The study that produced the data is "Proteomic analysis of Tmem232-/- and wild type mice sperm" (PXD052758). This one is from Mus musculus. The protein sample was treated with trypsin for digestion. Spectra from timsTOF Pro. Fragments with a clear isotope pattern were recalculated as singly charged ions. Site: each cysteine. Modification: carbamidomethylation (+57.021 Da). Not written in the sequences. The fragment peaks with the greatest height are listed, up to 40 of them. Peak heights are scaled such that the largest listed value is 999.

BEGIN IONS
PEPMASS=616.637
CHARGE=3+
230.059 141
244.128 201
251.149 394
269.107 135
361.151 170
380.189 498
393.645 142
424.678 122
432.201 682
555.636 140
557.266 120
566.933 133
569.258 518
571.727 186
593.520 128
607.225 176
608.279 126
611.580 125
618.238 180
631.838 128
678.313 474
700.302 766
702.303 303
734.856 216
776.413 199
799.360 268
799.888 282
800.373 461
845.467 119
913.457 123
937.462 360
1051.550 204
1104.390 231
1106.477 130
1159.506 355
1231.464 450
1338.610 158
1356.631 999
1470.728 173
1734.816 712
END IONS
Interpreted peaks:
ion	m/z
y3	432.201
y4	569.258
y5	700.302
y6	799.360
y9	1159.506
y11^2	678.313
y12^2	734.856
y14	1734.816
b2	251.149
b3	380.189
b7	776.413
y11-NH3	1338.610
int. MH	269.107
int. SCI	361.151
Candidate: LHELPVSCIVMHPCR, firm, 99%
PTMs: only the fixed ones
Molecular formula: C79H130N24O21S3
Calculated mass: 1846.9005 Da
Matched intensity: 49%
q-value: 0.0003